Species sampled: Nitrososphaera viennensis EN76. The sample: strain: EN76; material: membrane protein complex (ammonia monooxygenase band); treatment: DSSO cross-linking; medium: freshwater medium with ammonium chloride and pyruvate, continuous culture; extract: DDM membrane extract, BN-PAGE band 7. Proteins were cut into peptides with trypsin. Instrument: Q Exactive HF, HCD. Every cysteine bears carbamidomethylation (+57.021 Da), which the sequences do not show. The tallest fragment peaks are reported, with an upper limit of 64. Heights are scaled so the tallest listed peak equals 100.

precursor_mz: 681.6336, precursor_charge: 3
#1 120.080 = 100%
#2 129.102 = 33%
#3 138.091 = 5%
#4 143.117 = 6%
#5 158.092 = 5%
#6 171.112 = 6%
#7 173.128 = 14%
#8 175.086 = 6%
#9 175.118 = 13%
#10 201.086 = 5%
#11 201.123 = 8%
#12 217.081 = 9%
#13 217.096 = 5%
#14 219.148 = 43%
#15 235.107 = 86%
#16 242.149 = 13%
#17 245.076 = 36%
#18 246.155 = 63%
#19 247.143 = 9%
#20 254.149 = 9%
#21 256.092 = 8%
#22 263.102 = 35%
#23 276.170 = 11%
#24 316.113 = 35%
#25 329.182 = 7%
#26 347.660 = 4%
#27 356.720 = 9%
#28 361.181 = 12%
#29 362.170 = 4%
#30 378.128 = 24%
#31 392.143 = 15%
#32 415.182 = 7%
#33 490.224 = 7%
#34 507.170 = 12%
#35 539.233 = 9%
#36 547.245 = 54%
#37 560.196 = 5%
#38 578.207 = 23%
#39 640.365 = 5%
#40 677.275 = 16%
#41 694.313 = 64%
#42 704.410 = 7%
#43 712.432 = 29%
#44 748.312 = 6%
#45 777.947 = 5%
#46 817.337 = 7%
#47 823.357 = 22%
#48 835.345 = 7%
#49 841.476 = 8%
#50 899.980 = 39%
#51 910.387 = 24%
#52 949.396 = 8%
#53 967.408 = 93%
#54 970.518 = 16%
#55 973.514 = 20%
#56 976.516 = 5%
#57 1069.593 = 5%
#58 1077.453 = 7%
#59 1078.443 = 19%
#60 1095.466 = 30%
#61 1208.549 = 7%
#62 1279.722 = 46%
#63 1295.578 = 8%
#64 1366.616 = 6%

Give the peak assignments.
120.080 F immonium | 967.408 y9 | 235.107 a2 | 694.313 y6 | 246.155 y2 | 547.245 y5 | 245.076 internal DE | 316.113 internal DEA | 263.102 b2 | 1095.466 y10 | 378.128 b3 | 910.387 y8 | 578.207 b5 | 823.357 y7 | 1078.443 y10-NH3 | 677.275 b6 | 392.143 internal FDE | 173.128 internal SL-CO | 175.118 y1 | 242.149 internal LQ | 507.170 b4 | 361.181 y3 | 539.233 y10-H2O^2 | 217.081 internal SE | 1295.578 y12 | 949.396 y9-H2O | 201.123 internal SL | 490.224 y4 | 1208.549 y11 | 329.182 internal SLQ | 817.337 b8-H2O | 835.345 b8 | 1077.453 y10-H2O | 415.182 internal DEAV | 748.312 b7 | 171.112 internal AV | 143.117 internal AV-CO | 1366.616 y13 | 158.092 y1-NH3 | 201.086 internal EA | 560.196 b5-H2O | 347.660 y6^2

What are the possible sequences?
DFDEAVASLQGSEFGEDAR
Probability: 99%
Likely also present: VFDEFKPLVEEPQNLIK/3 at m/z 682.37, with 247.143 b2 | 362.170 b3 | 712.432 y6 | 841.476 y7 | 970.518 y8 | 976.516 b8 | 1279.722 y11